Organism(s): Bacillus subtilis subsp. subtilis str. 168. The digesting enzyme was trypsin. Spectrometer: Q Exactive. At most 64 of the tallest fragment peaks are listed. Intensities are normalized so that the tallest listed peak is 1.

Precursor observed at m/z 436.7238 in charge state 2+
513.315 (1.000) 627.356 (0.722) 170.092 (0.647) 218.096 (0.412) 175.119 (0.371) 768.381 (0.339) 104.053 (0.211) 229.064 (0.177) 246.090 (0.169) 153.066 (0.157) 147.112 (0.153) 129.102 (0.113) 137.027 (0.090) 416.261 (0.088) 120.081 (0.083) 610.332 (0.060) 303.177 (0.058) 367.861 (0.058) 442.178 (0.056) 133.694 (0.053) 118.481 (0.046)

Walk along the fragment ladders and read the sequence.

For precursor m/z 436.7238 and charge 2+: neutral mass 871.433 Da.

y series, read from the C-terminus, starting from water plus a proton (19.018):
y1 175.119: +156.101 = R
y2 303.177: +128.058 = Q
y3 416.261: +113.084 = L/I
y4 513.315: +97.054 = P
y5 627.356: +114.041 = N
Remainder from the last y ion to MH+: 245.08 = possibly M + N

That gives {245.08}NPLQR; these steps do not settle the rest. L is written for L/I.

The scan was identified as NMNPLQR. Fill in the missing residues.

245.08: NM, 245.083 by calculation
The peptide's calculated mass is 871.433 Da.

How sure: confident
Fragment matches:
175.12 → y1 +R
303.18 → y2 +Q
416.26 → y3 +L
513.32 → y4 +P
627.36 → y5 +N
246.09 → b2 +NM
610.33 → y5-NH3
229.06 → b2-NH3
218.10 → a2
104.05 → Imm-M